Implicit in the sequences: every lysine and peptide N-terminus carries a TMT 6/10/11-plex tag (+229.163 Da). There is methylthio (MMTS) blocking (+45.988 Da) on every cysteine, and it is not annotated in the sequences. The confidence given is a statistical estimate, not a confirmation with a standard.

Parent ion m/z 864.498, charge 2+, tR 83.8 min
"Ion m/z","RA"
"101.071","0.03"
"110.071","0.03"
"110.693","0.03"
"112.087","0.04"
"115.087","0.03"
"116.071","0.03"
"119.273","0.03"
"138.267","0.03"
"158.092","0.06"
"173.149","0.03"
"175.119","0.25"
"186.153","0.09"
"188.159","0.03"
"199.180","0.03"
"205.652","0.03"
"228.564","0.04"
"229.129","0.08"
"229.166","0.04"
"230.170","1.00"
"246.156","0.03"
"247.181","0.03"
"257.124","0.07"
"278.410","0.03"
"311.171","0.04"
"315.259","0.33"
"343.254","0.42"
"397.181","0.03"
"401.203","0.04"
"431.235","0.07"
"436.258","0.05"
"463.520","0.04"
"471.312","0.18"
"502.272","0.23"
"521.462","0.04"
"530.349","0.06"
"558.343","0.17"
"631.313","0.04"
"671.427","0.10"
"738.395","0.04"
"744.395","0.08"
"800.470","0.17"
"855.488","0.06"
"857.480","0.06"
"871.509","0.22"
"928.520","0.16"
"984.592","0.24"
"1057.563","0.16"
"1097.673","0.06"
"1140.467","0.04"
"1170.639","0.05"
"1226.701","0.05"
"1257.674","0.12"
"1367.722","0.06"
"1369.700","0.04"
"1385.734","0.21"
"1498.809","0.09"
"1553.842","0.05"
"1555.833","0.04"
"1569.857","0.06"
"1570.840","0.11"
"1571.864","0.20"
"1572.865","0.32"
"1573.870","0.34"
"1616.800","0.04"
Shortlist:
1. IQSIEALLEAGQAR [0.99]
Mods: only the fixed ones
Monoisotopic mass: 1726.9780 Da
Intensity explained: 69%
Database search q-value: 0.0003
From protein: Ribosome-binding protein 1 (RRBP1, G1TQS9)
Position in protein: 911-924
Taxon: Oryctolagus cuniculus
Order not shown by the fragments: G11-Q12
Annotated peaks: intact tag at 230.170, b(1) at 343.254, a(1) at 315.259, y(1) at 175.119, b(7) at 984.592, y(5) at 502.272, b(6) at 871.509, y(13) at 1385.734, b(2) at 471.312, b(5) at 800.470, b(3) at 558.343, y(10) at 1057.563, y(9) at 928.520, y(12) at 1257.674, b(4) at 671.427, y(2)-NH3 at 229.129, y(7) at 744.395, y(4) at 431.235, internal AGQ at 257.124, precursor-H2O++ at 855.488, y(8) at 857.480, y(1)-NH3 at 158.092, a(3) at 530.349, y(13)-H2O at 1367.722, b(8) at 1097.673, y(11) at 1170.639, internal SIEA at 401.203, y(6) at 631.313, imm(R-NH3) at 112.087, y(2) at 246.156, imm(Q) at 101.071

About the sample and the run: Sample: Oryctolagus cuniculus. Recorded for this sample: strain: New Zealand White; material: left ventricular myocardium; tmt channels: daunorubicin-treated and saline control, 3 animals each. The digest was prepared with trypsin. Instrument: Q Exactive; fragmentation: HCD.